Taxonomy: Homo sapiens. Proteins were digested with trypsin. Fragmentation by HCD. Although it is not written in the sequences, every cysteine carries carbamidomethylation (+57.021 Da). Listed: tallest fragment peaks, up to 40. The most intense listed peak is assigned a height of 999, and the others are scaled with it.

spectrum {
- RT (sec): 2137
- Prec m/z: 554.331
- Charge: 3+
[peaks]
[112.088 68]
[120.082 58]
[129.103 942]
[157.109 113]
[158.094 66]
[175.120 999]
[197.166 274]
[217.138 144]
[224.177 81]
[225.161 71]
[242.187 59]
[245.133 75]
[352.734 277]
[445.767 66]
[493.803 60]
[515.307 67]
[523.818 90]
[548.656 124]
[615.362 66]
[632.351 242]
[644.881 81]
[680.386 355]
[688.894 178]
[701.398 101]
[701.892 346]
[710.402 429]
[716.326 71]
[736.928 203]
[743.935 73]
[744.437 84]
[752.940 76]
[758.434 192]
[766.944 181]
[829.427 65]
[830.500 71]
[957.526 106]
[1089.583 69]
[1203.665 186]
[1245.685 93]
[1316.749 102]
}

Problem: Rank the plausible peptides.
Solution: KIMIERGELFLRR
Reliability: 0.99

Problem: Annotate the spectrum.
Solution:
| m/z | ion |
|---|---|
| 175.120 | y1 |
| 352.734 | y5^2+ |
| 445.767 | y7^2+ |
| 523.818 | y8^2+ |
| 644.881 | y10^2+ |
| 710.402 | y11^2+ |
| 766.944 | y12^2+ |
| 242.187 | b2 |
| 615.362 | b5 |
| 957.526 | b8 |
| 743.935 | b12^2+ |
| 157.109 | y1-H2O |
| 158.094 | y1-NH3 |
| 515.307 | y8-NH3^2+ |
| 701.398 | y11-H2O^2+ |
| 701.892 | y11-NH3^2+ |
| 758.434 | y12-NH3^2+ |
| 224.177 | b2-H2O |
| 225.161 | b2-NH3 |
| 548.656 | precursor-NH3^3+ |
| 217.138 | internal IM-CO |
| 245.133 | internal IM |
| 112.088 | immonium R-NH3 |
| 120.082 | immonium F |
| 744.437 | b12^2+ 13C |